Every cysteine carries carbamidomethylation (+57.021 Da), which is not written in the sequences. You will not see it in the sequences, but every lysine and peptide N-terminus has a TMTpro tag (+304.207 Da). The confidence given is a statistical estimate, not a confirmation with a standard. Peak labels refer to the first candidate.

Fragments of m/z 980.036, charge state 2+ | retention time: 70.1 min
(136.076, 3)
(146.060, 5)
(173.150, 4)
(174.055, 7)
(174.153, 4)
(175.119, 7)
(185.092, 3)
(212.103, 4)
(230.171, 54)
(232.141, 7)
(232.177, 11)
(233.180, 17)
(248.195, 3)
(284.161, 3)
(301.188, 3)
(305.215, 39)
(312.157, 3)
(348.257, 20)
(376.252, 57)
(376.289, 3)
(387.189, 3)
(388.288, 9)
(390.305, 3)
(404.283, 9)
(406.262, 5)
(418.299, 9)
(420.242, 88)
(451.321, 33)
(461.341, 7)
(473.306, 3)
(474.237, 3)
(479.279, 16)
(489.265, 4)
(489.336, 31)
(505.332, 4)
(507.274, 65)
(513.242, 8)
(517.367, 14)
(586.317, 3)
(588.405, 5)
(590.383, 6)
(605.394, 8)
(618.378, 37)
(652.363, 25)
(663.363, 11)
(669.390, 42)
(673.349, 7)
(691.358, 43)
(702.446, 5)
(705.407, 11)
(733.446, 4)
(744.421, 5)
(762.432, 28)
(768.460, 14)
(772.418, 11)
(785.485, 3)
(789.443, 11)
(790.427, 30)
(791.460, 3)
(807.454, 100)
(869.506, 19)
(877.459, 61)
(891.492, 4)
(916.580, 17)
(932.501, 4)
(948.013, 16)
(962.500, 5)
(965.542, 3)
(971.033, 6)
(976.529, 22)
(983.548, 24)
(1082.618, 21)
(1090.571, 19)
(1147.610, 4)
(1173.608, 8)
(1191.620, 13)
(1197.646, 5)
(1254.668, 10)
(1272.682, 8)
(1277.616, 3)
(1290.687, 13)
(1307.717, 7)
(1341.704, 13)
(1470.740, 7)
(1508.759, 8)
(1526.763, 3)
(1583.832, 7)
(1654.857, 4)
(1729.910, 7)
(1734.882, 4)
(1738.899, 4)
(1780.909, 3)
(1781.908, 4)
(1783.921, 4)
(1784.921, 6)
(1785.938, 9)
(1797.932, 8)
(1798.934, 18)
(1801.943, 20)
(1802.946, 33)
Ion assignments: y1 at 451.321; y2 at 669.390; y3 at 768.460; y4 at 869.506; y5 at 983.548; y6 at 1082.618; y7 at 1197.646; y8 at 1254.668; y9 at 1341.704; y10 at 1470.740; y11 at 1583.832; b1 at 376.252; b2 at 489.336; b3 at 618.378; b4 at 705.407; b5 at 762.432; b6 at 877.459; b7 at 976.529; b8 at 1090.571; b9 at 1191.620; b10 at 1290.687; b11 at 1508.759; y2-NH3 at 652.363; y5-H2O at 965.542; b5-H2O at 744.421; b9-H2O at 1173.608; b10-H2O at 1272.682; a1 at 348.257; a2 at 461.341; a3 at 590.383; p-H2O^2 at 971.033; int. LESG at 387.189; intact tag at 305.215
ID: ALESGDVNTVW(+31.99)K [0.90]
PTMs: dioxidation on W11
Theoretical neutral mass: 1958.0606 Da
Bond coverage: 11 of 11
From protein: Ras GTPase-activating-like protein IQGAP1 (IQGAP1, P46940)
Species: Homo sapiens
Measured neutral mass: 1958.057 Da

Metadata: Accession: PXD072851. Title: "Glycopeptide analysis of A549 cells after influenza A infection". Sample conditions: organism: Homo sapiens; influenza A virus; strain: A549; material: cells; fraction: F14. Digested with trypsin. Peptides were fragmented with HCD.